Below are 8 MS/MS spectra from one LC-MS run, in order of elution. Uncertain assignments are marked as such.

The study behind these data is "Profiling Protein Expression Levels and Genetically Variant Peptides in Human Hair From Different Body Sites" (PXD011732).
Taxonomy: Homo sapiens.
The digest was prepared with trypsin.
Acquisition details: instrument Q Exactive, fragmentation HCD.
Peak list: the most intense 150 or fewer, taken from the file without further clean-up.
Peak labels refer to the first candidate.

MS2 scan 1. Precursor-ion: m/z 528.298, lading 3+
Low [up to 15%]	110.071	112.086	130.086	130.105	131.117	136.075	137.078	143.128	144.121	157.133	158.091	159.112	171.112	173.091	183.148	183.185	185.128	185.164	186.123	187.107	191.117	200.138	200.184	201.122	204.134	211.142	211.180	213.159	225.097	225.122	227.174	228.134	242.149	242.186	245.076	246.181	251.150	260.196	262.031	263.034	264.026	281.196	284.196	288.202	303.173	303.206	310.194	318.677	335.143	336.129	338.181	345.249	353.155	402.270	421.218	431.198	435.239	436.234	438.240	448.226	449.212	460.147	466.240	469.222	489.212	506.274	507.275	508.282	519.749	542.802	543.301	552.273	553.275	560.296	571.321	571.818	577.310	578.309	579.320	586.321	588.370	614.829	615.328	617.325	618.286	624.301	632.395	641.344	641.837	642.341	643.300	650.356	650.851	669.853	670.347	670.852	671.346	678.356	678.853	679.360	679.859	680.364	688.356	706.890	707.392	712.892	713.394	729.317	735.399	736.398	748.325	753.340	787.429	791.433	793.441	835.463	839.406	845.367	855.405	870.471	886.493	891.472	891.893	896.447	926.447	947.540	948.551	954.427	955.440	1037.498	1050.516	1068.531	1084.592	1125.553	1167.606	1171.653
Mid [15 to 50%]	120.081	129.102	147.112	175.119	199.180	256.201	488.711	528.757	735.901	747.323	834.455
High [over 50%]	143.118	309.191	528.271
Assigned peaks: 147.112 (y1), 246.181 (y2), 345.249 (y3), 632.395 (y6), 834.455 (y8), 947.540 (y9), 1084.592 (y10), 542.802 (y10(2+)), 586.321 (y11(2+)), 706.890 (y13(2+)), 171.112 (b1), 284.196 (b2), 318.677 (b5(2+)), 129.102 (y1-18), 130.086 (y1-17), 577.310 (y11-18(2+)), 641.344 (y12-18(2+)), 641.837 (y12-17(2+)), 143.118 (a1), 256.201 (a2), 335.143 (int. QSH-18), 338.181 (int. SHI), 353.155 (int. QSH), 466.240 (int. LQSH), 110.071 (H immonium), 130.105 (y1-18 iso1), 144.121 (a1 iso1), 543.301 (y10(2+) iso1), 642.341 (y12-17(2+) iso1), 707.392 (y13(2+) iso1), 835.463 (y8 iso1), 948.551 (y9 iso1)
Sequence: (+57.02)-ILQSHISDTSVVVK
Est. probability: 0.80
Lower-ranked matches: none in contention
Observed mass: 1581.872 Da

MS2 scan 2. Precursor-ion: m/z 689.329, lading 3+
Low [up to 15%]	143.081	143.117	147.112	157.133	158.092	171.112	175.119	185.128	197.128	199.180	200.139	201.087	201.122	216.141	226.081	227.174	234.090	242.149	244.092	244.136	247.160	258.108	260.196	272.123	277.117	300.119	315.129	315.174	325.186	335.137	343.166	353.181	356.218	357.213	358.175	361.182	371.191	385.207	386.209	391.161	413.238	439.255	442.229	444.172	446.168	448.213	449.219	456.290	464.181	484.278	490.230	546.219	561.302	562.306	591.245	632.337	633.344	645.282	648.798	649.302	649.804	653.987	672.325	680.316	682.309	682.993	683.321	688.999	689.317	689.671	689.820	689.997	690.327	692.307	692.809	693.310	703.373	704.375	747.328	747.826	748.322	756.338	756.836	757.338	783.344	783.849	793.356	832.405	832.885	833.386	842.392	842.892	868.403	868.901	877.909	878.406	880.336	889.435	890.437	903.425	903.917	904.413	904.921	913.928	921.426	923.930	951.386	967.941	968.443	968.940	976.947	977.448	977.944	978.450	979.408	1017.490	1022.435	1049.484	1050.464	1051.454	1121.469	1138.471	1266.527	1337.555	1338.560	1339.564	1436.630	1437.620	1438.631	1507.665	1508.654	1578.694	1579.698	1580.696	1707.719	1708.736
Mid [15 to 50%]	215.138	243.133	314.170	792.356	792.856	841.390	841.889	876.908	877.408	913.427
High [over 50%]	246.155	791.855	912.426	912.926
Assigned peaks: 175.119 (y1), 246.155 (y2), 361.182 (y3), 448.213 (y4), 561.302 (y5), 632.337 (y6), 703.373 (y7), 889.435 (y9), 1017.490 (y10), 648.798 (y12(2+)), 692.307 (y13(2+)), 756.338 (y14(2+)), 791.855 (y15(2+)), 841.390 (y16(2+)), 876.908 (y17(2+)), 912.426 (y18(2+)), 976.947 (y19(2+)), 243.133 (b2), 314.170 (b3), 385.207 (b4), 484.278 (b5), 921.426 (b9), 1049.484 (b10), 158.092 (y1-17), 747.328 (y14-18(2+)), 747.826 (y14-17(2+)), 783.344 (y15-17(2+)), 903.917 (y18-17(2+)), 967.941 (y19-18(2+)), 215.138 (a2), 357.213 (a4), 683.321 (precursor-18(3+)), 143.081 (int. AA), 143.117 (int. AV-28), 157.133 (int. AL-28), 171.112 (int. AV), 185.128 (int. AL), 201.087 (int. EA), 201.122 (int. LS), 242.149 (int. AAV), 258.108 (int. GEA), 272.123 (int. EAA), 315.129 (int. QGE), 371.191 (int. EAAV), 216.141 (a2 iso1), 244.136 (b2 iso1), 247.160 (y2 iso1), 315.174 (b3 iso1), 386.209 (b4 iso1), 449.219 (y4 iso1), 562.306 (y5 iso1), 633.344 (y6 iso1), 692.809 (y13(2+) iso1), 693.310 (y13(2+) iso2), 704.375 (y7 iso1), 748.322 (y14-17(2+) iso1), 756.836 (y14(2+) iso1), 757.338 (y14(2+) iso2), 783.849 (y15-17(2+) iso1), 792.356 (y15(2+) iso1), 792.856 (y15(2+) iso2), 793.356 (y15(2+) iso3), 841.889 (y16(2+) iso1), 842.392 (y16(2+) iso2), 842.892 (y16(2+) iso3), 877.408 (y17(2+) iso1), 877.909 (y17(2+) iso2), 878.406 (y17(2+) iso3), 890.437 (y9 iso1), 904.413 (y18-17(2+) iso1), 904.921 (y18-17(2+) iso2), 912.926 (y18(2+) iso1), 913.427 (y18(2+) iso2), 913.928 (y18(2+) iso3), 968.443 (y19-18(2+) iso1), 968.940 (y19-18(2+) iso2), 977.448 (y19(2+) iso1), 977.944 (y19(2+) iso2), 978.450 (y19(2+) iso3)
Sequence: LEAAVAQSEQQGEAALSDAR with a sodium ion in place of a proton (+21.982 Da) (unlocalised)
Est. probability: 0.90
Lower-ranked matches: none in contention
Observed mass: 2064.965 Da

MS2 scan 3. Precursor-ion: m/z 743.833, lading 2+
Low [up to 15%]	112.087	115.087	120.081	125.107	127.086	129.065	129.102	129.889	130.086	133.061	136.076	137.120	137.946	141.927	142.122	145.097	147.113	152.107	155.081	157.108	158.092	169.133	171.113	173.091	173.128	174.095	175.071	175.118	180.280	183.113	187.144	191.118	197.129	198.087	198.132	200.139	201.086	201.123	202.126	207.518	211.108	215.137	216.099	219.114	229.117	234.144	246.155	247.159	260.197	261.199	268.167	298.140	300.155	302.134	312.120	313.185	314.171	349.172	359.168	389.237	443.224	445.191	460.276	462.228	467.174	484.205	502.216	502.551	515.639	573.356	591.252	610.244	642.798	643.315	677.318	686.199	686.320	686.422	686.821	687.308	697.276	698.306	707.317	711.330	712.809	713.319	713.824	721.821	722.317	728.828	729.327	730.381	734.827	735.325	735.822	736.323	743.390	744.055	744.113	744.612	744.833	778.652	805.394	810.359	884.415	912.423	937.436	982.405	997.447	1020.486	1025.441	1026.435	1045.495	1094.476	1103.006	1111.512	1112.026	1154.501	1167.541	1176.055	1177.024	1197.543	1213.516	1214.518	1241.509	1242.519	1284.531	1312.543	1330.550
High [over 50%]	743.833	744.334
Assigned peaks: nothing assigned
Sequence: no peptide assigned
Observed mass: 1485.651 Da

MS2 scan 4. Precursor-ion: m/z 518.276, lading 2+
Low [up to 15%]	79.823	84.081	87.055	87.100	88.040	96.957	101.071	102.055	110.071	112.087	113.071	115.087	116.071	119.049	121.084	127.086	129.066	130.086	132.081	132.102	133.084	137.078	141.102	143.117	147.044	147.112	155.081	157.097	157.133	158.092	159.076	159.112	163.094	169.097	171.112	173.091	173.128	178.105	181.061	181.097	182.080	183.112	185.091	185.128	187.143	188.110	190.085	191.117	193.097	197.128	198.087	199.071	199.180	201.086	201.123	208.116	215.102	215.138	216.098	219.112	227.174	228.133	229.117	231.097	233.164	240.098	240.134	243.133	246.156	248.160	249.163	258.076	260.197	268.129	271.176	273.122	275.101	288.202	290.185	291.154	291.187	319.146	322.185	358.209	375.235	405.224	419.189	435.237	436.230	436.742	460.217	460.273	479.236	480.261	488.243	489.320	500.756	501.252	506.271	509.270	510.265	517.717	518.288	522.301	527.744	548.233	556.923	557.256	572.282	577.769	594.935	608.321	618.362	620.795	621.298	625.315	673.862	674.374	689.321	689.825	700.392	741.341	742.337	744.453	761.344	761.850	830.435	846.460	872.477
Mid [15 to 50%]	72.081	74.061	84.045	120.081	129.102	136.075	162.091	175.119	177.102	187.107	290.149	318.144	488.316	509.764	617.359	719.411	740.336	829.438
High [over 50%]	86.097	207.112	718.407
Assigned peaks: 175.119 (y1), 288.202 (y2), 375.235 (y3), 488.316 (y4), 617.359 (y5), 718.407 (y6), 846.460 (y7), 190.085 (b1), 318.144 (b2), 419.189 (b3), 548.233 (b4), 158.092 (y1-17), 271.176 (y2-17), 358.209 (y3-17), 700.392 (y6-18), 829.438 (y7-17), 162.091 (a1), 290.149 (a2), 509.270 (precursor-18(2+)), 509.764 (precursor-17(2+)), 173.128 (int. LS-28), 183.112 (int. LS-18), 201.123 (int. LS), 215.138 (int. EL-28), 231.097 (int. TE), 243.133 (int. EL), 74.061 (T immonium), 84.045 (E-18 immonium), 86.097 (L/I immonium), 101.071 (Q immonium), 102.055 (E immonium), 112.087 (R-17 immonium), 136.075 (Y immonium), 87.100 (L/I immonium iso1), 137.078 (Y immonium iso1), 163.094 (a1 iso1), 291.154 (a2 iso1), 319.146 (b2 iso1), 489.320 (y4 iso1), 510.265 (precursor-17(2+) iso1), 618.362 (y5 iso1), 719.411 (y6 iso1), 830.435 (y7-17 iso1)
Sequence: (+26.02)-YQTELSLR
Est. probability: 0.85
Lower-ranked matches: none in contention
Monoisotopic mass: 1034.5397 Da
Organism: Homo sapiens
Observed mass: 1034.537 Da
Residues the ladder does not order: none

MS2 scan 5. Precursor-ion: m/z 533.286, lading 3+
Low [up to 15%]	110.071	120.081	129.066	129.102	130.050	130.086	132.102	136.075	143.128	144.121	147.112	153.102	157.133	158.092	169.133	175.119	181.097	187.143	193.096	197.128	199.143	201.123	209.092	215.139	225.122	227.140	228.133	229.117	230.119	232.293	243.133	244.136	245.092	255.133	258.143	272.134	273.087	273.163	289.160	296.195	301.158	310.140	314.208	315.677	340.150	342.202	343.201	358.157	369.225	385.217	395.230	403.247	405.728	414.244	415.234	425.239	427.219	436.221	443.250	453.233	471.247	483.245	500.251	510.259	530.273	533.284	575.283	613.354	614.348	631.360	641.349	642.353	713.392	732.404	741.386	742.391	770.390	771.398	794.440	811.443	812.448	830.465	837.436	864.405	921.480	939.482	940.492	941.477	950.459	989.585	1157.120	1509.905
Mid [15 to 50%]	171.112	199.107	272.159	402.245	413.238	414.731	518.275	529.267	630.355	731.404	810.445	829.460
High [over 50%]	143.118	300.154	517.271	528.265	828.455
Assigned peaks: 175.119 (y1), 289.160 (y2), 402.245 (y3), 517.271 (y4), 630.355 (y5), 315.677 (y5(2+)), 731.404 (y6), 828.455 (y7), 414.731 (y7(2+)), 171.112 (b1), 300.154 (b2), 413.238 (b3), 528.265 (b4), 641.349 (b5), 770.390 (b6), 158.092 (y1-17), 272.134 (y2-17), 385.217 (y3-17), 713.392 (y6-18), 810.445 (y7-18), 405.728 (y7-18(2+)), 939.482 (y8-18), 395.230 (b3-18), 510.259 (b4-18), 143.118 (a1), 272.159 (a2), 613.354 (a5), 742.391 (a6), 533.284 (precursor(3+)), 181.097 (int. PT-18), 187.143 (int. TI-28), 197.128 (int. TI-18), 199.107 (int. PT), 201.123 (int. LD-28), 215.139 (int. TI), 225.122 (int. EL-18), 228.133 (int. LN), 229.117 (int. LD), 243.133 (int. EL), 340.150 (int. ELD-18), 342.202 (int. LDI), 358.157 (int. ELD), 427.219 (int. PTID), 443.250 (int. TIDL), 471.247 (int. ELDI), 144.121 (a1 iso1), 230.119 (int. LD iso1), 244.136 (int. EL iso1), 273.163 (a2 iso1), 301.158 (b2 iso1), 403.247 (y3 iso1), 414.244 (b3 iso1), 415.234 (y7(2+) iso1), 518.275 (y4 iso1), 529.267 (b4 iso1), 530.273 (b4 iso2), 631.360 (y5 iso1), 642.353 (b5 iso1), 732.404 (y6 iso1), 771.398 (b6 iso1), 811.443 (y7-18 iso1), 812.448 (y7-18 iso2), 829.460 (y7 iso1), 830.465 (y7 iso2), 940.492 (y8-18 iso1)
Sequence: (+57.02)-IELDIEPTIDLNR
Est. probability: 0.90
Lower-ranked matches: none in contention
Monoisotopic mass: 1596.8359 Da
Observed mass: 1596.836 Da
Residues the ladder does not order: none

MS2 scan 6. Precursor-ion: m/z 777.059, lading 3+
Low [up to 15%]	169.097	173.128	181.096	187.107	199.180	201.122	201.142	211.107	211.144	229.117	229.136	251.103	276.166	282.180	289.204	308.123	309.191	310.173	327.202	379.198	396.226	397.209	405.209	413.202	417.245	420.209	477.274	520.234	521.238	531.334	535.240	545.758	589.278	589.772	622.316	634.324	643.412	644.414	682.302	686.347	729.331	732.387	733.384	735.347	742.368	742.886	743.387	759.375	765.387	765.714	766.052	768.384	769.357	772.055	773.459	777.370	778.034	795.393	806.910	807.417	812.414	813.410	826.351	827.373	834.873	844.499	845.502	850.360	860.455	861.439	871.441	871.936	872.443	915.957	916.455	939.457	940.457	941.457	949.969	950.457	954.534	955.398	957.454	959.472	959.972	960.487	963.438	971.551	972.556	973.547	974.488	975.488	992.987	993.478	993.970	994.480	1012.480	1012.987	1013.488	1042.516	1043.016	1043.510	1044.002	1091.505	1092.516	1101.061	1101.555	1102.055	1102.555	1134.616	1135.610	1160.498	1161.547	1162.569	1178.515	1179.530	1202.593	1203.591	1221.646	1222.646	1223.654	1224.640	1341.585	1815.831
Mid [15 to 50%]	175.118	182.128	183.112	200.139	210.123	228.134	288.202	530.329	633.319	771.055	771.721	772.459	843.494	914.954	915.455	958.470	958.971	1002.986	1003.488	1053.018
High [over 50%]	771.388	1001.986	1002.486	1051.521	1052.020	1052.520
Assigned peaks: nothing assigned
Sequence: no peptide assigned
Observed mass: 2328.155 Da

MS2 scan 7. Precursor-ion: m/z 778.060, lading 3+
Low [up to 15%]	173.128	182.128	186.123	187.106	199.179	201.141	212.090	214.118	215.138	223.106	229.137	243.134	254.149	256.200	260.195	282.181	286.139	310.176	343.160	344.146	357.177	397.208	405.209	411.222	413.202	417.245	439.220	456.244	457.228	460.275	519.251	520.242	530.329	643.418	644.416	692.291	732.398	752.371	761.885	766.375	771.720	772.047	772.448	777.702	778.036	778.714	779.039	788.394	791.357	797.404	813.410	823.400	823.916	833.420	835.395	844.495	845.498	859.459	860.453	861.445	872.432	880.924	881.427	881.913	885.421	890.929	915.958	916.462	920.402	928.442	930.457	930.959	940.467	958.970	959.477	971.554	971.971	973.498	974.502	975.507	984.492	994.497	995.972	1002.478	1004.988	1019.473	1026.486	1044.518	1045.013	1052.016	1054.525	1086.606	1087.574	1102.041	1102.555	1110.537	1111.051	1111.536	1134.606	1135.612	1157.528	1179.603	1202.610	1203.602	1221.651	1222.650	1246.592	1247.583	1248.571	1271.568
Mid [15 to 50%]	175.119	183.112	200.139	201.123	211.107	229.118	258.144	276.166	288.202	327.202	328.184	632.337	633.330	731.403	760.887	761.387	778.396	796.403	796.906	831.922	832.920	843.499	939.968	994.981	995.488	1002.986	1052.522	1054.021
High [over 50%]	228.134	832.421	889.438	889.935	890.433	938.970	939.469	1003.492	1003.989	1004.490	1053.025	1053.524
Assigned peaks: 175.119 (y1), 276.166 (y2), 405.209 (y3), 519.251 (y4), 632.337 (y5), 731.403 (y6), 859.459 (y7), 973.498 (y8), 760.887 (y13(2+)), 796.403 (y14(2+)), 831.922 (y15(2+)), 889.438 (y16(2+)), 938.970 (y17(2+)), 1003.492 (y18(2+)), 228.134 (b2), 327.202 (b3), 456.244 (b4), 1246.592 (b12), 752.371 (y13-17(2+)), 880.924 (y16-17(2+)), 930.457 (y17-17(2+)), 994.981 (y18-17(2+)), 1044.518 (y19-17(2+)), 211.107 (b2-17), 310.176 (b3-17), 439.220 (b4-17), 200.139 (a2), 173.128 (int. TV-28), 183.112 (int. TV-18), 186.123 (int. NV-28), 201.123 (int. TV), 214.118 (int. NV), 229.118 (int. VE), 286.139 (int. VDA), 328.184 (int. VEV), 343.160 (int. NVE), 344.146 (int. EVD), 357.177 (int. LNE), 201.141 (a2 iso1), 229.137 (b2 iso1), 761.387 (y13(2+) iso1), 761.885 (y13(2+) iso2), 796.906 (y14(2+) iso1), 797.404 (y14(2+) iso2), 832.421 (y15(2+) iso1), 832.920 (y15(2+) iso2), 833.420 (y15(2+) iso3), 881.427 (y16-17(2+) iso1), 889.935 (y16(2+) iso1), 890.433 (y16(2+) iso2), 890.929 (y16(2+) iso3), 930.959 (y17-17(2+) iso1), 939.469 (y17(2+) iso1), 939.968 (y17(2+) iso2), 940.467 (y17(2+) iso3), 974.502 (y8 iso1), 975.507 (y8 iso2), 995.488 (y18-17(2+) iso1), 1003.989 (y18(2+) iso1), 1004.490 (y18(2+) iso2), 1004.988 (y18(2+) iso3), 1045.013 (y19-17(2+) iso1)
Sequence: LNVEVDAAPTVDLNQVLNETR, carrying a sodium ion in place of a proton (+21.982 Da) at an undetermined site
Est. probability: 0.90
Lower-ranked matches: none in contention
Organism: Homo sapiens
Observed mass: 2331.158 Da

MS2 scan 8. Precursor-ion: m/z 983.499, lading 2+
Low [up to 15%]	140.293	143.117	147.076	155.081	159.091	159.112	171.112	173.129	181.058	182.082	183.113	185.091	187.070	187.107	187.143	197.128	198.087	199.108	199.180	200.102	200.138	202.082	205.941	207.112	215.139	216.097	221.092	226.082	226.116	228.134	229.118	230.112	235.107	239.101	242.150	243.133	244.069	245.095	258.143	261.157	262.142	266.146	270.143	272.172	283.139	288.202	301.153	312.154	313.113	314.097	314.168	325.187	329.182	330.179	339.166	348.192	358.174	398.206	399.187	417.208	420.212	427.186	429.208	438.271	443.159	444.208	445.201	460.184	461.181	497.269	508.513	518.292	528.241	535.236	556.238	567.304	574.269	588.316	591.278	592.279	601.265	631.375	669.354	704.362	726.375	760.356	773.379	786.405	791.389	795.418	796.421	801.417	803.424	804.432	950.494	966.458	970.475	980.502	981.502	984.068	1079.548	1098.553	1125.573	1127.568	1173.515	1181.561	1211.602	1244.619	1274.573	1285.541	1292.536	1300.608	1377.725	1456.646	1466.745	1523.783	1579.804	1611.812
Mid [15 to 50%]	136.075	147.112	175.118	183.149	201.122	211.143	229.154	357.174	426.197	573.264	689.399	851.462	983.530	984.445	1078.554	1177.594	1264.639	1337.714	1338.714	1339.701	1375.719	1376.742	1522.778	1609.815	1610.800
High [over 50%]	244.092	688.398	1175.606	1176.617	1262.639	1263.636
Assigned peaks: 175.118 (y1), 288.202 (y2), 518.292 (y4), 631.375 (y5), 688.398 (y6), 803.424 (y7), 950.494 (y8), 1078.554 (y10), 1175.606 (y11), 1262.639 (y12), 1375.719 (y13), 1522.778 (y14), 1609.815 (y15), 244.092 (b2), 357.174 (b3), 444.208 (b4), 591.278 (b5), 704.362 (b6), 791.389 (b7), 786.405 (y7-17), 1244.619 (y12-18), 226.082 (b2-18), 339.166 (b3-18), 426.197 (b4-18), 427.186 (b4-17), 573.264 (b5-18), 773.379 (b7-18), 216.097 (a2), 329.182 (a3), 143.117 (int. GL-28), 155.081 (int. PG), 171.112 (int. GL), 173.129 (int. IS-28), 183.113 (int. IS-18), 185.091 (int. SP), 187.143 (int. LT-28), 197.128 (int. LT-18), 201.122 (int. IS), 207.112 (int. SF-28), 215.139 (int. LT), 226.116 (int. PGA), 235.107 (int. SF), 242.150 (int. QI), 243.133 (int. EL), 330.179 (int. ISF-18), 348.192 (int. ISF), 245.095 (b2 iso1), 574.269 (b5-18 iso1), 592.279 (b5 iso1), 689.399 (y6 iso1), 804.432 (y7 iso1), 1079.548 (y10 iso1), 1176.617 (y11 iso1), 1263.636 (y12 iso1), 1264.639 (y12 iso2), 1523.783 (y14 iso1)
Sequence: N(+0.98)QISFISPGAFN(+0.98)GLTELR
Est. probability: 0.75
Lower-ranked matches: NQ(+0.98)ISFISPGAFN(+0.98)GLTELR (prob. 0.25)
The site of the modification is ambiguous.
Organism: Homo sapiens
Observed mass: 1964.983 Da